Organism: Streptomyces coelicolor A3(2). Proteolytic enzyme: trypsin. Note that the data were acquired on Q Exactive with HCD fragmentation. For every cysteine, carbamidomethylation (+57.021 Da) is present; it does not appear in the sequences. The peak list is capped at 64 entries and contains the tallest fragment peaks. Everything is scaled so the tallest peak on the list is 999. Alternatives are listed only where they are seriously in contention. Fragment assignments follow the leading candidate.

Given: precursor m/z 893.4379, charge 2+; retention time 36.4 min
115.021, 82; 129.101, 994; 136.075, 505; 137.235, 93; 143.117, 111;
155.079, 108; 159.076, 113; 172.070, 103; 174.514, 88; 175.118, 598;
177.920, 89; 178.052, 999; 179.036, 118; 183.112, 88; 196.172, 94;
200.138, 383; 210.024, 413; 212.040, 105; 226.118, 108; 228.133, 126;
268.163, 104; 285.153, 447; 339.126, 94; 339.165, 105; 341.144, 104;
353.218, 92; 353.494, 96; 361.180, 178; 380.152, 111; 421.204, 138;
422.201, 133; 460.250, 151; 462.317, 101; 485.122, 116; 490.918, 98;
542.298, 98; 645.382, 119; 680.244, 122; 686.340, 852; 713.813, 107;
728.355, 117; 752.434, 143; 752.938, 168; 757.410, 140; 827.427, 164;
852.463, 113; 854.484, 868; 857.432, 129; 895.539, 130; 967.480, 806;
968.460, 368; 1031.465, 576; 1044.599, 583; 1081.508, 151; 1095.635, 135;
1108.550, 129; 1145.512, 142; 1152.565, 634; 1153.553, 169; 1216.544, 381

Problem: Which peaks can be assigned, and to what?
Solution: 155.079 b2-H2O, 175.118 y1, 268.163 b3-H2O, 285.153 internal ING, 361.180 y3, 460.250 y4, 686.340 y6, 852.463 b9, 967.480 y9-CH4SO, 1031.465 y9, 1145.512 y10, 1216.544 y11

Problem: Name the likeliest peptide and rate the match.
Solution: ATINGIANPTM[+15.9949]PEVGER
Assignment confidence: near certain, 99%
Could also be: none found

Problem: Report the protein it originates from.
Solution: Polyribonucleotide nucleotidyltransferase (pnp, Q8CJQ6), residues 637 to 653.